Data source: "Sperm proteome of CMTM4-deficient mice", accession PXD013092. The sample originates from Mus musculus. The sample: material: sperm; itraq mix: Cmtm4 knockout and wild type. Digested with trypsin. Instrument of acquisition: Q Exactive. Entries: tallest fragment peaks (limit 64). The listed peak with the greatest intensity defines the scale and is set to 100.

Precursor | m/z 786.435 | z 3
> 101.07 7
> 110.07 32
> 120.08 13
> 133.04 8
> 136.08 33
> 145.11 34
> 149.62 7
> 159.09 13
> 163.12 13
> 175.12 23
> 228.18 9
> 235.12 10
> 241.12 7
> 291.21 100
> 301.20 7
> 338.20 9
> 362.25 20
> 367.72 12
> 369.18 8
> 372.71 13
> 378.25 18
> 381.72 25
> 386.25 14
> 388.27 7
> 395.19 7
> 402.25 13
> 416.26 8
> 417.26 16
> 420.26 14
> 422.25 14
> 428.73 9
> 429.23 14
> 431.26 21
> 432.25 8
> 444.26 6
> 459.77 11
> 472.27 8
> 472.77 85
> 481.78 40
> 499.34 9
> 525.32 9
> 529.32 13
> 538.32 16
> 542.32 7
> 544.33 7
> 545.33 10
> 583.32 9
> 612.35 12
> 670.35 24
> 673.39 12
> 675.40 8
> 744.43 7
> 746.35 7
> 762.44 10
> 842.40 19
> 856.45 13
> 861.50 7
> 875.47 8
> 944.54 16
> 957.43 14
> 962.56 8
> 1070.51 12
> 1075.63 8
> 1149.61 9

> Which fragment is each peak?
291.21 y1; 472.77 b7-H2O 2+; 481.78 b7 2+; 145.11 whole tag; 136.08 Y immonium; 381.72 b5 2+; 670.35 y4; 431.26 b6 2+; 842.40 y6; 944.54 b7-H2O; 538.32 b8 2+; 420.26 y2; 957.43 y7; 422.25 b6-H2O 2+; 372.71 b5-H2O 2+; 529.32 b8-H2O 2+; 402.25 y2-H2O; 1070.51 y8; 762.44 b5; 583.32 y3; 338.20 b4 2+; 1075.63 b8; 962.56 b7; 675.40 b4; 861.50 b6; 544.33 b3-NH3

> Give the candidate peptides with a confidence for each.
(+144.10)-K(+144.10)SGNSVTLLVLDGDSYEK(+144.10)
Estimated confidence: firm, 99%

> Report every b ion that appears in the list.
b4, b5, b6, b7 and b8.

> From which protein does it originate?
Na(+)/H(+) exchange regulatory cofactor NHE-RF3 (Pdzk1, Q9JIL4), residues 77 to 94.

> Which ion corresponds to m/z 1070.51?
At m/z 1070.51 the ion is y8, which denotes the last 8 residues (LDGDSYEK), charge 1+.